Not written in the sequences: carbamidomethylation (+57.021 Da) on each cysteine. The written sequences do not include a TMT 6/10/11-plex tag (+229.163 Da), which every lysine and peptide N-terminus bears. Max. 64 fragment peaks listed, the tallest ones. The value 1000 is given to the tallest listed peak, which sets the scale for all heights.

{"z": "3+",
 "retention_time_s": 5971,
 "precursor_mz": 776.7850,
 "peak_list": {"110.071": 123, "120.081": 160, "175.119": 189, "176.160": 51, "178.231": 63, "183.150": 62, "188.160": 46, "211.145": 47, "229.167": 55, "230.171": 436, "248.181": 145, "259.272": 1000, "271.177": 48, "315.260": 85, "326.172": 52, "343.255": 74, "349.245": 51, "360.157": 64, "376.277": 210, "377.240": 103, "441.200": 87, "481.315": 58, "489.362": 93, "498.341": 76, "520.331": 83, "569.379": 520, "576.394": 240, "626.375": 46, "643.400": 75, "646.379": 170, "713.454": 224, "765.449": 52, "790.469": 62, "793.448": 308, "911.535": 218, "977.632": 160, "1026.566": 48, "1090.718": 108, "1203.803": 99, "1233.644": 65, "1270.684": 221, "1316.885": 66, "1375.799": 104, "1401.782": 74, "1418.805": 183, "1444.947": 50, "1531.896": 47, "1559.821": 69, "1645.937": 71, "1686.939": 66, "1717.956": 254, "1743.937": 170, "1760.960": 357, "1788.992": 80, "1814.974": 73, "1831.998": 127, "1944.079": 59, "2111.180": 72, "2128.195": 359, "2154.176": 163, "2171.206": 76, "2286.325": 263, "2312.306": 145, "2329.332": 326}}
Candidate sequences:
#1 FPTAFPIDDVGLIHSIK (confidence 99%)
Mods: only the fixed ones | From protein: DNA-3-methyladenine glycosylase (alkA, P37878) | Position in protein: 250-266 | Neutral mass: 2327.333 Da | Residues the ladder does not order: P2-A4, P6-D9, V10-I13
Identified fragments: 110.071: Imm-H | 120.081: Imm-F | 230.171: whole tag | 349.245: a1 | 376.277: y1 | 377.240: b1 | 489.362: y2 | 576.394: y3 | 646.379: b4 | 713.454: y4 | 765.449: a5 | 793.448: b5 | 1233.644: b9

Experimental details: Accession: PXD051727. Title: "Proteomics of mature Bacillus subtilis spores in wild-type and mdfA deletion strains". The sample originates from Bacillus subtilis PY79. Sample details: strain: PY79; material: mature spores; extract: high pH reversed-phase peptide fraction; fraction: 7. Proteolysis: trypsin. Spectrometer: Orbitrap Fusion.